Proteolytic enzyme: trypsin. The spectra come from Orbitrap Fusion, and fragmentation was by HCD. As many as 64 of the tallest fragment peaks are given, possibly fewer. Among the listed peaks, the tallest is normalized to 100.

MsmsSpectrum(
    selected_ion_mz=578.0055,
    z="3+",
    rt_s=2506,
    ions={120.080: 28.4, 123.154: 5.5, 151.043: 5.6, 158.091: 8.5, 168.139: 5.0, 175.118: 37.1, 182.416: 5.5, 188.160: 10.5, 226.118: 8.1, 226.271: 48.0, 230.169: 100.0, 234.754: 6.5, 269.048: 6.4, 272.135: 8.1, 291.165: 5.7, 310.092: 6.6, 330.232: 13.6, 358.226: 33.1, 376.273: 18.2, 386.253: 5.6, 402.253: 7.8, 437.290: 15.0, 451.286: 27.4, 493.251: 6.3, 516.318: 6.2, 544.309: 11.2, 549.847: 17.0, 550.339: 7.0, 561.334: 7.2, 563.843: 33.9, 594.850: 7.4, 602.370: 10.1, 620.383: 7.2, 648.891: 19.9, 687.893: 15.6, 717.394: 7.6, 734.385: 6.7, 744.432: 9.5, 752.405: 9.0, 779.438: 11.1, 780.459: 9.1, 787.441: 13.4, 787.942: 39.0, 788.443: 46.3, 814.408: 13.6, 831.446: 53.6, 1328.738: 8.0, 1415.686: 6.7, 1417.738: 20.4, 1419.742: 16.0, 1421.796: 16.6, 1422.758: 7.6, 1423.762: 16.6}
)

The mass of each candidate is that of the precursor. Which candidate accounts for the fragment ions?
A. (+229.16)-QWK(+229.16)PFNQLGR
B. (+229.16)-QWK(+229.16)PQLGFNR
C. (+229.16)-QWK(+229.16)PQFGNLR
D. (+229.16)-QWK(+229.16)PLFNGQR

B, that is, (+229.16)-QWK(+229.16)PQLGFNR. Matches among the b and y ions: 9 for A, 13 for B, 11 for C and 9 for D.

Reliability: confident
Peak annotations: imm. F (120.080); y1-17 (158.091); y1 (175.118); cleaved tag (230.169); y2-17 (272.135); a1 (330.232); b1 (358.226); b3^2+ (451.286); y4 (493.251); a2 (516.318); b2 (544.309); b5^2+ (563.843); y8^2+ (594.850); b6^2+ (620.383); b7^2+ (648.891); y9^2+ (687.893); y6 (734.385); b9^2+ (779.438); y7-17 (814.408); y7 (831.446)